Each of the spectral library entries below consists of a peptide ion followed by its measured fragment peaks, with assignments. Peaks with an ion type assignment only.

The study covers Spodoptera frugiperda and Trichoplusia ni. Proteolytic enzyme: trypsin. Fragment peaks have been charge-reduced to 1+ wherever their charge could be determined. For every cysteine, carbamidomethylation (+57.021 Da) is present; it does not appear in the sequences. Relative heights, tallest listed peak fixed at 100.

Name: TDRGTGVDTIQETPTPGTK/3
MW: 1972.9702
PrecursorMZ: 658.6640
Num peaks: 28
129.1019 3 y1-H2O
147.1130 3 y1
199.1075 3 internal-TP
217.0828 4 b2
256.1292 4 internal-TPG
258.1103 4 internal-QE
300.6716 3 y6++
351.1988 4 y7++
384.2274 3 y4-H2O
401.6885 5 b8++
402.2356 77 y4
486.2518 9 y5-NH3
503.2865 4 y5
588.2798 3 b6
600.3373 51 y6
687.3384 25 b7
701.3835 35 y7
802.3710 53 b8
812.4169 4 y8-H2O
830.4257 37 y8
885.4076 63 b9-H2O
903.4175 100 b9
940.4766 27 y9-H2O
941.4657 46 y9-NH3
958.4905 52 y9
988.5020 24 a10
1016.5043 38 b10
1144.5743 5 b11
Match probability: 0.99

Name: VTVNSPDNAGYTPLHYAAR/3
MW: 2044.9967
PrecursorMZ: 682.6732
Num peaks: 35
136.0754 5 imm(Y)
173.1289 33 a2
175.1190 4 y1
183.1135 18 b2-H2O
185.0916 2 internal-SP
201.1238 27 b2
202.0820 10 internal-NS
213.0876 3 internal-PD
214.1179 5 internal-VN
246.1553 3 y2
282.1820 11 b3-H2O
301.1522 3 internal-VNS
309.1607 3 y5++
315.1645 3 internal-TVN
317.1917 8 y3
327.1308 11 internal-PDN
398.1652 4 internal-PDNA
414.2303 12 b4
480.2549 16 y4
610.3147 3 y11++
617.3147 22 y5
764.8734 5 y14-NH3++
807.8915 8 y15-H2O++
808.3799 4 y15-NH3++
827.4549 100 y7
865.4070 10 b16++
873.9150 10 y16++
928.5040 51 y8
1091.5647 10 y9
1148.5901 68 y10
1219.6311 16 y11
1333.6598 13 y12
1448.6978 4 y13
1545.7476 77 y14
1632.7782 22 y15
Match probability: 0.99

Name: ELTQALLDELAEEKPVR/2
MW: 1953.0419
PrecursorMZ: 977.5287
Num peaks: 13
230.1121 11 internal-TQ
243.1327 13 b2
371.2418 18 y3
499.3358 17 y4
525.2726 12 b5-H2O
543.2817 18 b5
828.4535 35 y7
941.5458 18 y8
1070.6025 16 y9
1185.6121 94 y10
1298.7133 56 y11
1411.7753 100 y12
1482.8156 77 y13
Match probability: 0.99

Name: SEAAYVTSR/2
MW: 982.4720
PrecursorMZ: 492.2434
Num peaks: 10
136.0753 12 imm(Y)
143.0813 13 internal-AA
189.0870 46 a2
217.0810 41 b2
288.1183 13 b3
363.1992 9 y3
462.2671 11 y4
625.3309 34 y5
696.3665 32 y6
767.4054 100 y7
Match probability: 0.99

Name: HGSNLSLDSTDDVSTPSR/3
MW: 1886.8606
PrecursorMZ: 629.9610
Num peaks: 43
171.0758 2 internal-ST-H2O
173.1280 2 internal-LS-CO
175.1179 3 y1
185.0906 2 internal-PS
187.1077 3 internal-VS
189.0871 2 internal-ST
195.0873 4 b2
201.1234 3 internal-LS
203.0661 2 internal-DS
229.1176 3 internal-LD
282.1239 2 b3
298.1423 3 internal-SLD-H2O
298.6437 4 b6++
316.1505 6 internal-SLD
332.1095 7 internal-TDD
342.1788 9 y3-NH3
346.1794 7 b7-H2O++
359.2045 25 y3
396.1617 13 b4
419.1390 3 internal-DSTD
456.2208 2 b9++
460.2512 20 y4
481.2497 9 a5
497.7323 3 b10-H2O++
509.2464 38 b5
547.2842 100 y5
578.2694 43 b6-H2O
596.2807 41 b6
646.3516 27 y6
691.3496 8 b7-H2O
709.3608 18 b7
743.3757 2 y7-H2O
761.3796 33 y7
824.3911 36 b8
876.4064 50 y8
893.4163 14 b9-H2O
911.4307 4 b9
977.4531 13 y9
1064.4886 11 y10
1161.5060 3 y11-H2O
1179.5066 15 y11
1224.5164 3 b12-H2O
1242.5247 25 b12
Match probability: 0.99